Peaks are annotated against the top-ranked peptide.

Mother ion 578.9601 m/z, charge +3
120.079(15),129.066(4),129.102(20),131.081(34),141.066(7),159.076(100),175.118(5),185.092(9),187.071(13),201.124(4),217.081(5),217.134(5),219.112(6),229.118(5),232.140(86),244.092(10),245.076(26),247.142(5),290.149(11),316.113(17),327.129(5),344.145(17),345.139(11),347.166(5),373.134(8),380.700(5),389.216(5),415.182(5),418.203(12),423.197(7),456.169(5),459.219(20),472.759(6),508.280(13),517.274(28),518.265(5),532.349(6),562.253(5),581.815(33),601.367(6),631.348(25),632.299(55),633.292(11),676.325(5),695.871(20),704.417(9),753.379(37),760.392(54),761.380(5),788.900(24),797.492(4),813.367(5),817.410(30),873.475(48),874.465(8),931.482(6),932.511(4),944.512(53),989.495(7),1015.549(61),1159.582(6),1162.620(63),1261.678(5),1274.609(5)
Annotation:
ion	m/z
y1 +R	175.12
y2 +G	232.14
y3 +D	347.17
y4 +A	418.20
y5 +V	517.27
y6 +D	632.30
y7 +K	760.39
y7²⁺	380.70
y8 +L	873.48
y9 +A	944.51
y9²⁺	472.76
y10 +A	1015.55
y10²⁺	508.28
y11 +F	1162.62
y11²⁺	581.82
y12 +V	1261.68
y12²⁺	631.35
y13²⁺ +E	695.87
y14²⁺ +D	753.38
y15²⁺ +A	788.90
y16²⁺ +G	817.41
b2 +TG	159.08
b4 +AD	345.14
b2-H2O	141.07
b4-H2O	327.13
b5-H2O	456.17
a2	131.08
int. GA	129.07
int. AD	187.07
int. EV-CO	201.12
int. DE-CO	217.08
int. FA	219.11
int. EV	229.12
int. GAD	244.09
int. DE	245.08
int. VF	247.14
int. FAA	290.15
int. ADE	316.11
int. DEV	344.15
int. GADE	373.13
int. VFAA	389.22
int. ADEV	415.18
F immonium	120.08
Peptide: TGADEVFAALKDVADGR
Chance of being right: 99%
Modifications: none | Calculated mass: 1733.8584 Da | Mass error: +0.0 ppm | Bond coverage: 16 of 16 | From protein: Calcium-transporting ATPase (SMACR_08979, A0A8S8ZCD4) | Neutral mass: 1733.858 Da

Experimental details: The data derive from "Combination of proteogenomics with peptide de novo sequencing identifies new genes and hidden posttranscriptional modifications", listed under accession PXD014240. The sample was sourced from Sordaria macrospora. Peptides were produced with trypsin as the protease.